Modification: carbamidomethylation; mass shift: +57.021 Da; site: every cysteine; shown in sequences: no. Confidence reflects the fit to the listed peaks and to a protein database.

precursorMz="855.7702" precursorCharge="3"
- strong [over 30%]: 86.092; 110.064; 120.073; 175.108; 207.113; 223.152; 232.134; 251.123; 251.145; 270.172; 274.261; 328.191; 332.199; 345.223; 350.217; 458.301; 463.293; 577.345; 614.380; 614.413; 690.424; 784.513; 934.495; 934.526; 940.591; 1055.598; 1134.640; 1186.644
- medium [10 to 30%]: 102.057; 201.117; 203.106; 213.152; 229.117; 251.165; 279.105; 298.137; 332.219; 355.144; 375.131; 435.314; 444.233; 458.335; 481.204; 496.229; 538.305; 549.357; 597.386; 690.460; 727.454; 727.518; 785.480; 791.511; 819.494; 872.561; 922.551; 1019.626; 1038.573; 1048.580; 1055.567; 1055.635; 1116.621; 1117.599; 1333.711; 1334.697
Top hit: HIVLNLEDLS[Phospho]FMDSSGLGVILGR (outside chance) or HIVLNLEDLSFMDS[Phospho]SGLGVILGR (outside chance) or HIVLNLEDLSFMDSS[Phospho]GLGVILGR (outside chance)
Same sequence; the site is what is uncertain.
Protein match: Anti-sigma F factor antagonist (spoIIAA, P10727)
Measured neutral mass: 2564.289 Da
Peak labels for the first candidate: 223.152: a2, 345.223: y3, 350.217: b3, 458.301: y4, 577.345: b5, 690.424: b6, 784.513: y8, 934.495: b8, 1055.598: y11-H2O, 1116.621: b10-H3PO4, 1333.711: y13-H2O

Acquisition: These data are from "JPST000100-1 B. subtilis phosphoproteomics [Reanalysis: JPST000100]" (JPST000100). Taxon: Bacillus subtilis. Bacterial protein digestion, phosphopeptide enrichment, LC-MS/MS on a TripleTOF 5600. Conditions of this sample: extract: phosphopeptide enrichment. The protease here was trypsin. Recorded on TripleTOF 5600.